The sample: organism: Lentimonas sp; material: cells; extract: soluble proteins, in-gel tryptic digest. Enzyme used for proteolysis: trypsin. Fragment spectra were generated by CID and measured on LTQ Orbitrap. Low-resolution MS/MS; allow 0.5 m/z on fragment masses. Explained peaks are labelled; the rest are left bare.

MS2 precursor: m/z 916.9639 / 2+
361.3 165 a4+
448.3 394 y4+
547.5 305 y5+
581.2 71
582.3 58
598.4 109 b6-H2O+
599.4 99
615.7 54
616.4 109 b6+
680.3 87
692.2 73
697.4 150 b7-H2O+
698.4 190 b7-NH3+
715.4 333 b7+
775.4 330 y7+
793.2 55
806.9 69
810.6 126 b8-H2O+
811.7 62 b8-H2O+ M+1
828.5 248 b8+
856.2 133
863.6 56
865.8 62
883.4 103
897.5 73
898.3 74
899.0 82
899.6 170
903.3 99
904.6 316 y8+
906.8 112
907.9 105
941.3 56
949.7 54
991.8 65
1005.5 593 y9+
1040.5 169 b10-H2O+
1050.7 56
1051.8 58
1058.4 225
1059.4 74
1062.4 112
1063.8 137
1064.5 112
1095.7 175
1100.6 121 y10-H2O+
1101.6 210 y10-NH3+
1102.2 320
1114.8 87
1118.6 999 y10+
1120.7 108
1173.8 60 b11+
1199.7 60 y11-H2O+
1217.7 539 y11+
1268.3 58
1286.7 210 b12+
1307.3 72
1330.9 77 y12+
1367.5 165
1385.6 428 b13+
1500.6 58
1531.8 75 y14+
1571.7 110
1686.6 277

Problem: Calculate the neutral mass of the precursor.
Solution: From (m/z − 1.00728) × 2 we get 1831.913 Da.

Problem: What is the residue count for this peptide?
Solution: 17 residues long.

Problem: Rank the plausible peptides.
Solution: DSVSNLVLTEDIVDADK
Match confidence: 0.99
Other contenders: none

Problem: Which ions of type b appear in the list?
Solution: b6, b7, b8, b11, b12 and b13.

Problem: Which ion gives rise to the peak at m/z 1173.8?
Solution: m/z 1173.8: b11+, the first 11 residues (DSVSNLVLTED), charge 1+.

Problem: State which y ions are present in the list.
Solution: y4, y5, y7, y8, y9, y10, y11, y12 and y14.